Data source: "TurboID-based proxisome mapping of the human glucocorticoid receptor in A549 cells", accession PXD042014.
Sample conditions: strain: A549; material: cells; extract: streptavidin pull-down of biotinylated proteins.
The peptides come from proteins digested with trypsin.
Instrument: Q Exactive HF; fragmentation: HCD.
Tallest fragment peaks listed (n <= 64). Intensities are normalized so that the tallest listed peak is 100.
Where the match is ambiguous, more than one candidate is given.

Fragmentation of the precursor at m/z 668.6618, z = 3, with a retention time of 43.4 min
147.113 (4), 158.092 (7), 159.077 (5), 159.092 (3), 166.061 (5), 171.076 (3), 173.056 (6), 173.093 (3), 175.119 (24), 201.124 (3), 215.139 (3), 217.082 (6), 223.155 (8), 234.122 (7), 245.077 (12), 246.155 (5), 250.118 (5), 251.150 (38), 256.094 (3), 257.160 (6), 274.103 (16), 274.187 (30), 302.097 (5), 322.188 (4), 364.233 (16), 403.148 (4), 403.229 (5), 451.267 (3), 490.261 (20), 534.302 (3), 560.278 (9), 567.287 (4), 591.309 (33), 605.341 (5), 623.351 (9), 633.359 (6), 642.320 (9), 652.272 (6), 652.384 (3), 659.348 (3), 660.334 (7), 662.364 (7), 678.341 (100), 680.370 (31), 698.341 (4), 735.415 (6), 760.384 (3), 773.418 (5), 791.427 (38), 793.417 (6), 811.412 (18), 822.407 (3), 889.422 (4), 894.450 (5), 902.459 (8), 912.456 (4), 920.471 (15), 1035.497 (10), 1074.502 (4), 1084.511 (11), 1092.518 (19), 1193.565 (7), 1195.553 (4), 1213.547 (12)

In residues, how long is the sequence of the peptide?
Length: 19 residues.

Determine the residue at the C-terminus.
Arginine (R)

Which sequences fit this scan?
LHLSTAGMTGDELSTSEVR
Match confidence: very strong

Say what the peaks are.
ion	m/z
y1-NH3	158.092
int TG	159.077
int GD	173.056
int TA	173.093
y1	175.119
int LS	201.124
int SE	217.082
a2	223.155
int DE	245.077
b2	251.150
int TGD-H2O	256.094
y2-NH3	257.160
int TGD	274.103
y2	274.187
int GDE	302.097
b3	364.233
int TGDE	403.148
y3	403.229
b4	451.267
y4	490.261
b5-H2O	534.302
y5	591.309
b6-H2O	605.341
b6	623.351
y6-H2O	660.334
b7-H2O	662.364
y6	678.341
b7	680.370
y7-H2O	773.418
y7	791.427
b8	811.412
b9-H2O	894.450
y8-H2O	902.459
b9	912.456
y8	920.471
y9	1035.497
y10-H2O	1074.502
b11	1084.511
y10	1092.518
y11	1193.565
b12	1213.547

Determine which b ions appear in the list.
b2, b3, b4, b6, b7, b8, b9, b11 and b12.

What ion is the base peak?
Identity of m/z 678.341: y6 - the last 6 residues (STSEVR), charge 1+.

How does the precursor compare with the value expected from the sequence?
Using the theoretical m/z of 668.6616, one obtains an error of +0.3 ppm.